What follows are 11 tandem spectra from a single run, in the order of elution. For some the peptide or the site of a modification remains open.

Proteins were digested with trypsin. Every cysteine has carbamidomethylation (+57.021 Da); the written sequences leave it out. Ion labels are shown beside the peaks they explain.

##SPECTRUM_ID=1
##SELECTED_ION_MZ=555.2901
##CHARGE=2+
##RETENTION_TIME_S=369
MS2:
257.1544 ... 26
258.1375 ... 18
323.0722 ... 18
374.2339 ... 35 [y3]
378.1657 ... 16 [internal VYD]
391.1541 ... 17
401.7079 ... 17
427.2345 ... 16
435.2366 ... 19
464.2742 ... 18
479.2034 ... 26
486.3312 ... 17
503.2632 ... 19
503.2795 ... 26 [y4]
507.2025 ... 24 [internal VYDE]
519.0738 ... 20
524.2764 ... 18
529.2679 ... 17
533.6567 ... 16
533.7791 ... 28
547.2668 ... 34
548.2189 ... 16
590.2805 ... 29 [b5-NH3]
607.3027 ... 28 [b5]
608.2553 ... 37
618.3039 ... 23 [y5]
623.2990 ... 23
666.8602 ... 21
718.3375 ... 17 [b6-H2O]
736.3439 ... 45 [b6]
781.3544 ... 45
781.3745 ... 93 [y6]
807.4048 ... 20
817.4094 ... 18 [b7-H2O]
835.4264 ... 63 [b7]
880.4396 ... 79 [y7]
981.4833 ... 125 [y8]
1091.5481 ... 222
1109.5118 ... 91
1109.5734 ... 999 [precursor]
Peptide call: KTVYDEVQK, firm, 99%
Elemental formula: C49H80N12O17; Mass error: -9.7 ppm; Bonds covered: 7 of 8; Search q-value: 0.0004; Order not shown by the fragments: Q8-K9

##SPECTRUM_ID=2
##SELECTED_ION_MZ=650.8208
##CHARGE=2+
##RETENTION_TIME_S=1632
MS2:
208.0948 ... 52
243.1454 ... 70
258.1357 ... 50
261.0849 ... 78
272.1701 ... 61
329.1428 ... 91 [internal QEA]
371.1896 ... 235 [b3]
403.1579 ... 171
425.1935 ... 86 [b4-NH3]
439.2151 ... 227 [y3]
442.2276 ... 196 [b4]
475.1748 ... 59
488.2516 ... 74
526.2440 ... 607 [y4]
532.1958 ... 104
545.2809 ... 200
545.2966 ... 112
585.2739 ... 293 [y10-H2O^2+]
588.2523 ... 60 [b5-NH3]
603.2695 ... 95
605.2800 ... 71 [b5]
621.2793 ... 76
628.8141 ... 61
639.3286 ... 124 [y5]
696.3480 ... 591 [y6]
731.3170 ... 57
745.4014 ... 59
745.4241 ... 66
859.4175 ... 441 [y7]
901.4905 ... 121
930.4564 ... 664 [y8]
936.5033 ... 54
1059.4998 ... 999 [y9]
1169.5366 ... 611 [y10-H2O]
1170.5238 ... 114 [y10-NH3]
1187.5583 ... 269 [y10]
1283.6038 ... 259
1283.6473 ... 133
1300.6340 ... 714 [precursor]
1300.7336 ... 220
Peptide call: LQEAYGLSYEK, firm, 99%
Elemental formula: C59H89N13O20; Mass error: -5.9 ppm; Bonds covered: 8 of 10; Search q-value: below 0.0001; Order not shown by the fragments: Y9-K11

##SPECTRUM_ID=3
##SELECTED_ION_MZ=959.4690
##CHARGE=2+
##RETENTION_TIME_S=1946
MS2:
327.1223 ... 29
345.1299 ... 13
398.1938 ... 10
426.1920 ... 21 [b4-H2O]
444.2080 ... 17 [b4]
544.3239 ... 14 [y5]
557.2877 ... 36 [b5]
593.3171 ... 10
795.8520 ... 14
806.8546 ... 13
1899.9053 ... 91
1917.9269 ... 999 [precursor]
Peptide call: ENTVIVDGMGDKDAIANR, tentative, 60%

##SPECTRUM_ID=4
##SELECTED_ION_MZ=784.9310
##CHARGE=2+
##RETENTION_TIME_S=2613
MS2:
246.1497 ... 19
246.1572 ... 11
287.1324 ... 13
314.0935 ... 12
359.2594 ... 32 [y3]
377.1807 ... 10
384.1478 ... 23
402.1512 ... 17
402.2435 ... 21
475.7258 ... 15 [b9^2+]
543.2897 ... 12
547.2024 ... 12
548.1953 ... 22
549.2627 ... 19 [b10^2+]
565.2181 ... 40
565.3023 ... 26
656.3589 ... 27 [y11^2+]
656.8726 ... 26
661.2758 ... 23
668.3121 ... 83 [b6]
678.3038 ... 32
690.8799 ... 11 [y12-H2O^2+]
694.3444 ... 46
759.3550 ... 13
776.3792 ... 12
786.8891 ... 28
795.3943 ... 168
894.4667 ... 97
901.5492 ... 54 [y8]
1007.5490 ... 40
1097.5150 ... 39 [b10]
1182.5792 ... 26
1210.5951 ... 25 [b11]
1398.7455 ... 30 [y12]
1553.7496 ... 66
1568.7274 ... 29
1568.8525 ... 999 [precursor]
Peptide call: VASHCLPGQFIIVK, good, 90%
Elemental formula: C72H117N19O18S; Mass error: -4.5 ppm; Bonds covered: 6 of 13; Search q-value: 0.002; Order not shown by the fragments: V1-A2, H4-L6, P7-Q9, I12-K14

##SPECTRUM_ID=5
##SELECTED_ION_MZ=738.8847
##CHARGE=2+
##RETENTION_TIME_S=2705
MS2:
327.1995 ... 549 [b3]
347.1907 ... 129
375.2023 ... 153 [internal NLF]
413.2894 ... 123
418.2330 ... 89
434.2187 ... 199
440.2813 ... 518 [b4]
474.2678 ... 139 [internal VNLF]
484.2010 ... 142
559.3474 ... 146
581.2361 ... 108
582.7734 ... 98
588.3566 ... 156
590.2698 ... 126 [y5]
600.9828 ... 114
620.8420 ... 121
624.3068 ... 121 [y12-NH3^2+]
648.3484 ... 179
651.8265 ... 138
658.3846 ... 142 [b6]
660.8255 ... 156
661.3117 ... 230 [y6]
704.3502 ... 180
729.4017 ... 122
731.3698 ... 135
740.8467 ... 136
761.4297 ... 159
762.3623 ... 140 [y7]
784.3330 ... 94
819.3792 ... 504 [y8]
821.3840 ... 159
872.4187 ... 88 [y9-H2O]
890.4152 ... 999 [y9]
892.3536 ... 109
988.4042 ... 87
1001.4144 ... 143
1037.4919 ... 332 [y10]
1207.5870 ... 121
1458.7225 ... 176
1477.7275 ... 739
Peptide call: IVNLFAGTAEDAQK, firm, 99%
Elemental formula: C65H105N17O22; Mass error: -4.8 ppm; Bonds covered: 7 of 13; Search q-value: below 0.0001; Order not shown by the fragments: I1-N3, E10-K14

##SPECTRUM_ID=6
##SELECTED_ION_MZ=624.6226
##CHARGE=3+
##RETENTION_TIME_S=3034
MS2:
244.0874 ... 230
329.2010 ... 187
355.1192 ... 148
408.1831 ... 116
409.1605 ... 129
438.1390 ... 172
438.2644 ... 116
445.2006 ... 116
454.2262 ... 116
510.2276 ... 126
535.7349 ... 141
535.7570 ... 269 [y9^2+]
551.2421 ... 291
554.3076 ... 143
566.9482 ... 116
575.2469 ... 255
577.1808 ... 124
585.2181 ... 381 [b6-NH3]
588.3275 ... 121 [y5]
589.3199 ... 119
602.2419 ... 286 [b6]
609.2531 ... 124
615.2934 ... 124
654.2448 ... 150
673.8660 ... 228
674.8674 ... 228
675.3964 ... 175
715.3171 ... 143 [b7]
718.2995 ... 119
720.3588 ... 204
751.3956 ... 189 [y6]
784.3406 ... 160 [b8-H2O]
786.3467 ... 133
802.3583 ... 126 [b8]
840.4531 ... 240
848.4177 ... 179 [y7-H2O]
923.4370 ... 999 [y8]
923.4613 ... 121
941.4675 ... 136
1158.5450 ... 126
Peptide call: TEENGAISFGDYELAQK, good, 90%
Elemental formula: C81H122N20O31; Mass error: -6.7 ppm; Bonds covered: 6 of 16; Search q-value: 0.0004; Order not shown by the fragments: T1-A6, G10-D11, E13-K17

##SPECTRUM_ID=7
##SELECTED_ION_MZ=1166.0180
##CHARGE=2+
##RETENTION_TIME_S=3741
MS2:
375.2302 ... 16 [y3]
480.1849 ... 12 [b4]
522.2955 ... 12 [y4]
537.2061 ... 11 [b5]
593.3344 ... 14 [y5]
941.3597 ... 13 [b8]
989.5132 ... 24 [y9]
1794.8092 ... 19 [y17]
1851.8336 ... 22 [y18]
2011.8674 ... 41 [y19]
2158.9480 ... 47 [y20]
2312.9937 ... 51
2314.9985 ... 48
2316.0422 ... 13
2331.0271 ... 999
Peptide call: TAFCGPCFGAGDTPANNAFSIR, good, 90%
Elemental formula: C100H147N29O32S2; Mass error: +0.3 ppm; Bonds covered: 9 of 21; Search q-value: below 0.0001; Order not shown by the fragments: T1-A2, P6-F8, G9-T13, P14-N17, S20-R22

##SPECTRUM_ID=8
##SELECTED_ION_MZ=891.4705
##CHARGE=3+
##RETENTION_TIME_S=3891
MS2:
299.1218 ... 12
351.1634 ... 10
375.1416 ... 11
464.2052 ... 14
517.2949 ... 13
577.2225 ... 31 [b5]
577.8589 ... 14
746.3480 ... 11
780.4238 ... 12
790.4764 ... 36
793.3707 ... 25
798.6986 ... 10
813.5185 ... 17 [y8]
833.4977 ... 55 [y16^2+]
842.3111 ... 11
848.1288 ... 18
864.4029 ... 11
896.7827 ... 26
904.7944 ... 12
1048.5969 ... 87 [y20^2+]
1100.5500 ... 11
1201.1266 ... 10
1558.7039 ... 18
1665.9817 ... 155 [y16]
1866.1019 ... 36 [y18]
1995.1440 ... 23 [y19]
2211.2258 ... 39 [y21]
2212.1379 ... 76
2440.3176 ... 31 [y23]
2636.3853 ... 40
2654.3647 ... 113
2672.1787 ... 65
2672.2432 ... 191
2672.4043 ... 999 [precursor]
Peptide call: MTTQDTESISPQSLINIKPVTAAVK, good, 90%
Elemental formula: C115H198N30O40S; Mass error: -7.7 ppm; Bonds covered: 7 of 24; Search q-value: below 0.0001; Order not shown by the fragments: M1-T2, T3-Q4, S8-I9, S10-I17, K18-K25

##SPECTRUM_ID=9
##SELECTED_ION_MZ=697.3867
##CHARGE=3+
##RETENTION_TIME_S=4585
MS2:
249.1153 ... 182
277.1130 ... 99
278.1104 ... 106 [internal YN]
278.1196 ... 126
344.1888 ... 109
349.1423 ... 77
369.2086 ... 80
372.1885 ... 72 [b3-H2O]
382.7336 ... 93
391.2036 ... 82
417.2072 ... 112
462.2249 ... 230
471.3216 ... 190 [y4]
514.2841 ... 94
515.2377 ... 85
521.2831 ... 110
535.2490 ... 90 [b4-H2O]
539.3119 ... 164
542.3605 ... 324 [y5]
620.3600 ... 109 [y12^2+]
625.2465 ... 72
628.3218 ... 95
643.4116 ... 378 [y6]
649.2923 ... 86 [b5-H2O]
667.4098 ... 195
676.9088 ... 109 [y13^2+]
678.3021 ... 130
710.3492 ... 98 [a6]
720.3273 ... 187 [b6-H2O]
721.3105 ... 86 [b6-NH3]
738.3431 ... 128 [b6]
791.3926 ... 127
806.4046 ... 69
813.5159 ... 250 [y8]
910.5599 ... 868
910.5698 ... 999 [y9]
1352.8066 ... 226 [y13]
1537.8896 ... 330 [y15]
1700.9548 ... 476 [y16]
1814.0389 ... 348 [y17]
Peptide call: EFIYNALTDIPGITAVKPK, firm, 99%
Elemental formula: C98H156N22O28; Mass error: -3.7 ppm; Bonds covered: 10 of 18; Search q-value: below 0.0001; Order not shown by the fragments: E1-F2, N5-A6, T8-I10, G12-I13, V16-K19

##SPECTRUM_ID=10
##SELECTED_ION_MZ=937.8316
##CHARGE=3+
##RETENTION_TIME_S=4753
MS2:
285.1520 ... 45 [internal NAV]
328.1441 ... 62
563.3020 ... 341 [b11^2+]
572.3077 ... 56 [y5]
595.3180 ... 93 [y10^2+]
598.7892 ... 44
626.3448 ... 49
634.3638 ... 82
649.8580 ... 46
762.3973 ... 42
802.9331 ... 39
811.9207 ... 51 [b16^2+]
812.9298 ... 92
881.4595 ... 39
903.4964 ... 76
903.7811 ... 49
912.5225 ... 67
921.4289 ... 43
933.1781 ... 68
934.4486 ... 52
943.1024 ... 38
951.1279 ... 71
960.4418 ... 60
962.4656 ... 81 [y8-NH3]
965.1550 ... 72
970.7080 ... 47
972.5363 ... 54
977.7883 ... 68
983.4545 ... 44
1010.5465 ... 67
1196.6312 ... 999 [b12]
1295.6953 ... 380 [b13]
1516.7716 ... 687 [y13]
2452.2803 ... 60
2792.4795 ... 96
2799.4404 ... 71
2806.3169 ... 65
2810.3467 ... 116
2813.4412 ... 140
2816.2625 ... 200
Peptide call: GLIAHYTAIANAVPETPLIMYNVPSR, tentative, 45%; or GLIAHYTAIANAVPETPIIMYNVPSR, speculative, 15%
The sequence fits with Ile and with Leu.

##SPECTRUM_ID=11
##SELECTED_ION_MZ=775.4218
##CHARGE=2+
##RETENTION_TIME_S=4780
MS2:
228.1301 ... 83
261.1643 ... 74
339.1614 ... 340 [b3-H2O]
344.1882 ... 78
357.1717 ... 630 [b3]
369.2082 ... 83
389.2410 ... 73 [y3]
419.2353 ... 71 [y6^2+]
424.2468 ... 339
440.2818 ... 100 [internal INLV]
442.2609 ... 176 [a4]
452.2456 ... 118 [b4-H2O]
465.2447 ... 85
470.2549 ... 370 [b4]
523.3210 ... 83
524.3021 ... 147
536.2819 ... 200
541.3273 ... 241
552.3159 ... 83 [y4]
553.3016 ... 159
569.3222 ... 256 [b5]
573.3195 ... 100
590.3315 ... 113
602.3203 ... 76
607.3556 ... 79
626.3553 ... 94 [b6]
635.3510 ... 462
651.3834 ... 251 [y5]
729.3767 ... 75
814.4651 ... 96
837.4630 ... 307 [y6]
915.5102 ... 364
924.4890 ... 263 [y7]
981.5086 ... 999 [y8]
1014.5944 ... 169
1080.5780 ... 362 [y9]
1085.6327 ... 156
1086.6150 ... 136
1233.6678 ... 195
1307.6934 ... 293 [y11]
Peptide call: EINLVGSWVYTLR, firm, 99%
Elemental formula: C72H112N18O20; Mass error: -0.6 ppm; Bonds covered: 9 of 12; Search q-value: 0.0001; Order not shown by the fragments: E1-I2, T11-R13